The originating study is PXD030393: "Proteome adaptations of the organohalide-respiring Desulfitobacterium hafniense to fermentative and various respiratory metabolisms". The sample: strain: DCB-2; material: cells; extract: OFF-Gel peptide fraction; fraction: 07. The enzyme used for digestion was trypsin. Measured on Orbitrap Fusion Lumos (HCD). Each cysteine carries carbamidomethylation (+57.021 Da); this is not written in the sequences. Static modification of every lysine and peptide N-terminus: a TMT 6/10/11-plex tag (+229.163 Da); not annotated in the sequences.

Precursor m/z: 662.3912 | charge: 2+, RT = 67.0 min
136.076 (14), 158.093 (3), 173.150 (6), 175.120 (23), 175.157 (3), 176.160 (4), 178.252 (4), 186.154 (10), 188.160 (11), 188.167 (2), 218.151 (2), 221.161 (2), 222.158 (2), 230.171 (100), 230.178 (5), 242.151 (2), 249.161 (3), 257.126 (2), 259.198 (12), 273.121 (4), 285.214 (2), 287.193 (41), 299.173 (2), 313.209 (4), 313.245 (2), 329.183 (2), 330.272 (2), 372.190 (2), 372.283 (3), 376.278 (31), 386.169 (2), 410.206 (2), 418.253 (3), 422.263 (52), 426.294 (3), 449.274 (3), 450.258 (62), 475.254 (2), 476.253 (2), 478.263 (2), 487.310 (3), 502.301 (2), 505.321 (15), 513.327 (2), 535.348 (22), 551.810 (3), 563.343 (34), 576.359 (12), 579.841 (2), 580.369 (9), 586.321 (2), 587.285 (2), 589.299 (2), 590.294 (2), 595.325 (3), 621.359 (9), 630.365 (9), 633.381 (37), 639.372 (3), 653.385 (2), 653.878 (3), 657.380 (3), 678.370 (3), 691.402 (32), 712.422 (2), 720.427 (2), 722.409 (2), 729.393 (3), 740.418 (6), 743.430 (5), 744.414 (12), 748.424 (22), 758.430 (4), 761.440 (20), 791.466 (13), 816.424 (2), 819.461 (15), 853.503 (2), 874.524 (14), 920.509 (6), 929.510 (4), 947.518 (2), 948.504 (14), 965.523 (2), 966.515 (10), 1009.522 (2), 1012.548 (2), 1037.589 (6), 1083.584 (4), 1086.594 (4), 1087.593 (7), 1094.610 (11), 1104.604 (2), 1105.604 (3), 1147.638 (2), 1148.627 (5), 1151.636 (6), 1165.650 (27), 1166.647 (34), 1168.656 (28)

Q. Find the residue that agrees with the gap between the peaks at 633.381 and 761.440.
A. Gap 128.059: glutamine (Q), residue mass 128.059.

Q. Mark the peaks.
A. 376.278 = y1 +K | 505.321 = y2 +E | 576.359 = y3 +A | 633.381 = y4 +G | 761.440 = y5 +Q | 874.524 = y6 +L | 1037.589 = y7 +Y | 287.193 = b1 +G | 450.258 = b2 +Y | 563.343 = b3 +L | 691.402 = b4 +Q | 748.424 = b5 +G | 819.461 = b6 +A | 948.504 = b7 +E | 487.310 = y2-H2O | 743.430 = y5-H2O | 744.414 = y5-NH3 | 259.198 = a1 | 422.263 = a2 | 535.348 = a3 | 720.427 = a5 | 791.466 = a6 | 920.509 = a7 | 653.385 = parent-H2O++ | 653.878 = parent-NH3++ | 242.151 = int LQ | 257.126 = int QGA | 299.173 = int LQG | 386.169 = int QGAE | 136.076 = imm Y | 230.171 = whole tag

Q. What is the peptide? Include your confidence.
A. GYLQGAEK
How sure: 99%